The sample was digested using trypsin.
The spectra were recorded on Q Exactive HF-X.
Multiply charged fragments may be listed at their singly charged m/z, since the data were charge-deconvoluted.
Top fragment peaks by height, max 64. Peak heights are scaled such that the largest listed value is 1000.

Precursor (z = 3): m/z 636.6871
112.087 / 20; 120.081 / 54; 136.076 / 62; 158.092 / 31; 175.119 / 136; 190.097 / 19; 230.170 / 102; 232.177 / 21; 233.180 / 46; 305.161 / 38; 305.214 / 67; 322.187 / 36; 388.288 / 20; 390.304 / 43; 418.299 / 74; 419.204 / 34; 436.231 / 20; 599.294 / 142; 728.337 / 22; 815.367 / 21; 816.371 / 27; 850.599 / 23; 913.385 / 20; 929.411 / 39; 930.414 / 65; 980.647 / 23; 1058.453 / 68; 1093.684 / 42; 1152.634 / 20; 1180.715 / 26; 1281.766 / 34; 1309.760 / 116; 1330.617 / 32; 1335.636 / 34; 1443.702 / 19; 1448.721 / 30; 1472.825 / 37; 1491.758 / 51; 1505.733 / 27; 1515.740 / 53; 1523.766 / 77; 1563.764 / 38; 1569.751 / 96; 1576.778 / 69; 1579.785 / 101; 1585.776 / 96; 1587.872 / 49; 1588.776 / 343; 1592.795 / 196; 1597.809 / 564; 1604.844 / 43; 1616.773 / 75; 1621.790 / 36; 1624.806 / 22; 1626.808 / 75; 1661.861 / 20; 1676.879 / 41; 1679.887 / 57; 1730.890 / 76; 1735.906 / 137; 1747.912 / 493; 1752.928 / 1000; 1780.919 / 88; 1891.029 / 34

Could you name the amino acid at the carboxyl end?
R = arginine.

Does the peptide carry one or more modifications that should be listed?
Yes, the following: a TMTpro tag on the N-terminus and a TMTpro tag on K2.

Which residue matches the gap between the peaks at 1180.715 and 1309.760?
For a gap of 129.045, the match is glutamate (E), with residue mass 129.043.

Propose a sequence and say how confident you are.
1) (tmtpro)-LK(tmtpro)ENSEYNFR (99%)

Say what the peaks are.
{"Imm-R-NH3": 112.087, "Imm-F": 120.081, "Imm-Y": 136.076, "y1-NH3": 158.092, "y1": 175.119, "y2-NH3": 305.161, "cleaved tag": 305.214, "y2": 322.187, "a1": 390.304, "b1": 418.299, "y3-NH3": 419.204, "y3": 436.231, "y4": 599.294, "y5": 728.337, "y6": 815.367, "b2": 850.599, "y7": 929.411, "y8": 1058.453, "b4": 1093.684, "b5": 1180.715, "a6": 1281.766, "b6": 1309.760, "b7": 1472.825}

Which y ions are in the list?
y1, y2, y3, y4, y5, y6, y7 and y8.

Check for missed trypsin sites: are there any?
Yes: after K2 (1 in all).

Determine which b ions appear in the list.
b1, b2, b4, b5, b6 and b7.